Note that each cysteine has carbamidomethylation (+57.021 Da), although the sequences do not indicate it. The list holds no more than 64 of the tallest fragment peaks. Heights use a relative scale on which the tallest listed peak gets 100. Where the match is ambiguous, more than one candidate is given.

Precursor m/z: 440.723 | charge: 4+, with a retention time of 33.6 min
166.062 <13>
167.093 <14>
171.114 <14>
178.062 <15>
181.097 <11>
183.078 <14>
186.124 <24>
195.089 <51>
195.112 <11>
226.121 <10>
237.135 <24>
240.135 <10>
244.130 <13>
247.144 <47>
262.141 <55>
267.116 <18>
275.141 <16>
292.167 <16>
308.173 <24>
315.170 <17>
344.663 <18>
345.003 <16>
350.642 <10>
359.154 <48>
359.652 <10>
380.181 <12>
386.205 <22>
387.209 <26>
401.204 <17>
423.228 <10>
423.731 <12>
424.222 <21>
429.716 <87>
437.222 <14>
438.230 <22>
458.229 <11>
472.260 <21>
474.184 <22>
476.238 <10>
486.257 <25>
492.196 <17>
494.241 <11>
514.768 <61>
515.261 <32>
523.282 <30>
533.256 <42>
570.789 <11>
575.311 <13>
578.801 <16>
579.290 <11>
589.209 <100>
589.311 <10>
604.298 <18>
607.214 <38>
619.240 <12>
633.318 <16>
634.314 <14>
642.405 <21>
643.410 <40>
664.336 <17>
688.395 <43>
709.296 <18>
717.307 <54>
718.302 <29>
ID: VAHEINHGIGQAGKEAE
Confidence: 99%
Chemical formula: C74H118N24O26
Theoretical neutral mass: 1758.8649 Da
Explained intensity: 28%
Bonds covered: 11 of 16
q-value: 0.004
Protein: Suprabasin (SBSN, Q6UWP8)
Protein positions: 97-113
Residues the ladder does not order: V1-A2, I5-N6, K14-E17
Assigned peaks:
166.062 <13> ?
167.093 <14> ?
171.114 <14> b2
178.062 <15> ?
181.097 <11> ?
183.078 <14> ?
186.124 <24> ?
195.089 <51> ?
195.112 <11> ?
226.121 <10> ?
237.135 <24> ?
240.135 <10> ?
244.130 <13> ?
247.144 <47> ?
262.141 <55> ?
267.116 <18> ?
275.141 <16> ?
292.167 <16> ?
308.173 <24> b3
315.170 <17> internal GKE
344.663 <18> ?
345.003 <16> ?
350.642 <10> ?
359.154 <48> ?
359.652 <10> ?
380.181 <12> ?
386.205 <22> b11(3+)
387.209 <26> ?
401.204 <17> b7(2+)
423.228 <10> ?
423.731 <12> ?
424.222 <21> ?
429.716 <87> b8(2+)
437.222 <14> b4
438.230 <22> ?
458.229 <11> y4-H2O
472.260 <21> ?
474.184 <22> ?
476.238 <10> y4
486.257 <25> b9(2+)
492.196 <17> ?
494.241 <11> internal HEIN
514.768 <61> b10(2+)
515.261 <32> ?
523.282 <30> ?
533.256 <42> y5
570.789 <11> ?
575.311 <13> ?
578.801 <16> b11(2+)
579.290 <11> ?
589.209 <100> ?
589.311 <10> ?
604.298 <18> y6
607.214 <38> ?
619.240 <12> ?
633.318 <16> ?
634.314 <14> b13-NH3(2+)
642.405 <21> ?
643.410 <40> ?
664.336 <17> b6
688.395 <43> ?
709.296 <18> ?
717.307 <54> ?
718.302 <29> ?

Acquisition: organism=Homo sapiens. Enzyme used for proteolysis: trypsin. How were the spectra acquired? On Orbitrap Exploris 480, using HCD.